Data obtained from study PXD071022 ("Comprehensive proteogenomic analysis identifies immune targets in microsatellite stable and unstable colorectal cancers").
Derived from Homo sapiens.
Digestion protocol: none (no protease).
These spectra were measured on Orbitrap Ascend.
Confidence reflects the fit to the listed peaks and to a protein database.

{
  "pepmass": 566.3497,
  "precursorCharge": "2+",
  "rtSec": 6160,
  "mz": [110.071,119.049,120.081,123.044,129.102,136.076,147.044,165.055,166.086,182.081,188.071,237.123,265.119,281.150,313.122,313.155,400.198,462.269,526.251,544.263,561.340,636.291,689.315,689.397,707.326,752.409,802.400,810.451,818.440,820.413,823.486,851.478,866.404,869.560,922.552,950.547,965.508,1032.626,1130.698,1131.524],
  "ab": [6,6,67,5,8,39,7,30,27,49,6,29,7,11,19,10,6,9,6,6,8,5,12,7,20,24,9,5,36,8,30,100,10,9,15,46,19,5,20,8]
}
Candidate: VYHILKVLF 0.98
Molecular formula: C58H90N12O11 | Monoisotopic mass: 1130.6852 Da | Mass error: -0.3 ppm | Backbone bonds with an ion: 4 of 8 | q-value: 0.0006 | Protein: Elongator complex protein 1 (ELP1, O95163) | Location: 1236-1244 | Precursor neutral mass: 1130.685 Da
Identified fragments: {"120.08": "Imm-F", "136.08": "Imm-Y", "166.09": "y1", "869.56": "y7", "400.20": "b3", "110.07": "Imm-H", "1032.63": "y8"}
Looks chimeric with: KYGIVQEFF, charge 2, m/z 565.80; its peaks: y2 313.16, b4 462.27, b5 561.34, b6 689.40, b7 818.44, b8 965.51